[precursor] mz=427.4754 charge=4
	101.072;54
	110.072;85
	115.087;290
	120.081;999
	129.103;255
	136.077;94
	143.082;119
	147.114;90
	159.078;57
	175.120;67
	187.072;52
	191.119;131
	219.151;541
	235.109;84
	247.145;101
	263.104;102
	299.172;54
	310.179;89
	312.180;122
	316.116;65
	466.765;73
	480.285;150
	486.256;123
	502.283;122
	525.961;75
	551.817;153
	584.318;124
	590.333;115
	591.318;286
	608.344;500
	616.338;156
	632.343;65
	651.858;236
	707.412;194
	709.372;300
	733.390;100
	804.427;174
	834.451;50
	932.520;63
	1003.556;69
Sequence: AAFDAEVAKATAEKER (prob. 99%)
Formula: C73H119N21O26 | Intensity explained: 51% | Cleavages seen: 11 of 15 | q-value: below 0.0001 | Protein's organism: Acididesulfobacillus acetoxydans | Observed mass: 1705.872 Da | Order not fixed by the main ion series: A12-E15
Fragment assignments: 120.08 immonium F; 709.37 y13++; 115.09 a2; 651.86 y12++; 804.43 y7; 616.34 y11++; 551.82 y10++; 502.28 y9++; 143.08 b2; 263.10 internal-FD; 733.39 y6; 235.11 internal-FD-CO; 466.77 y8++; 1003.56 y9; 175.12 y1; 632.34 y5; 316.12 internal-DAE; 932.52 y8; 159.08 internal-DA-CO; 187.07 internal-DA

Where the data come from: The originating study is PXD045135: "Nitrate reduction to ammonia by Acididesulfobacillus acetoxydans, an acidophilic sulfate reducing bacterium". This sample is of Acididesulfobacillus acetoxydans origin. Sample details: strain: DSM 29876; material: cells; medium: anoxic basal medium with glycerol and yeast extract; time: mid-exponential phase; treatment: nitrate as electron acceptor (20 mM nitrate). The protease used was trypsin. Instrument: Orbitrap Exploris 480 (fragmentation by HCD).